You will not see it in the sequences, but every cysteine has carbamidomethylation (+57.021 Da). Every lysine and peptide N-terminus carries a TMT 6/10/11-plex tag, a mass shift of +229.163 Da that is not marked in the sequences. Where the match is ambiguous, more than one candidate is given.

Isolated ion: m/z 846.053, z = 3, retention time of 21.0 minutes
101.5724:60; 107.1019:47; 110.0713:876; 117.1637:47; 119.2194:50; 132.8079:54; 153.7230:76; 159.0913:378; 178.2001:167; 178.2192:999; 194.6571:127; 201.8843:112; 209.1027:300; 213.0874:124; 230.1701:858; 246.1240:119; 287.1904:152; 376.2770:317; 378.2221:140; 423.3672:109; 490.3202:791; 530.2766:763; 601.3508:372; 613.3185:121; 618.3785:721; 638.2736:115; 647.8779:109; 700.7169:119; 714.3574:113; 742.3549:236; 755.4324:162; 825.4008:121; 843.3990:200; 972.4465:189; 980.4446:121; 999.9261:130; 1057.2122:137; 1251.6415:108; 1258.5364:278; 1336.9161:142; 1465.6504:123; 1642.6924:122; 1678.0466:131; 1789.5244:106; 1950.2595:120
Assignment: GQDM(ox)ETEGGGDSWDAHQNK (strong)
PTMs: oxidation on M4 | Elemental formula: C98[13C]8H160N28[15N]2O40S | Theoretical neutral mass: 2535.1338 Da | Matched intensity: 62% | Bonds covered: 6 of 18 | Measured neutral mass: 2535.137 Da
Annotation: {"110.0713": "imm(H)", "159.0913": "imm(W)", "209.1027": "int(AH)", "230.1701": "whole tag", "287.1904": "b_1", "376.2770": "y_1", "378.2221": "y_4++", "490.3202": "y_2", "530.2766": "b_3", "601.3508": "y_3-NH3", "613.3185": "b_4-CH4SO", "618.3785": "y_3", "742.3549": "b_5-CH4SO", "755.4324": "y_4", "972.4465": "b_7-CH4SO", "1258.5364": "b_11-CH4SO"}

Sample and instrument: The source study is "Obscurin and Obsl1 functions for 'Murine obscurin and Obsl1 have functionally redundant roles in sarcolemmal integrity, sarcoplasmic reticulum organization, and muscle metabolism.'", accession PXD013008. The sample was taken from Mus musculus. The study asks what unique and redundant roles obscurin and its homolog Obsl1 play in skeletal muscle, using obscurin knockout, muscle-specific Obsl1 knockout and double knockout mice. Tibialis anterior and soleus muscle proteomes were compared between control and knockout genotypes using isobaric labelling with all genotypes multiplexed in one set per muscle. Cleavage enzyme: trypsin. Spectra were acquired by HCD fragmentation; the instrument was LTQ Orbitrap Elite.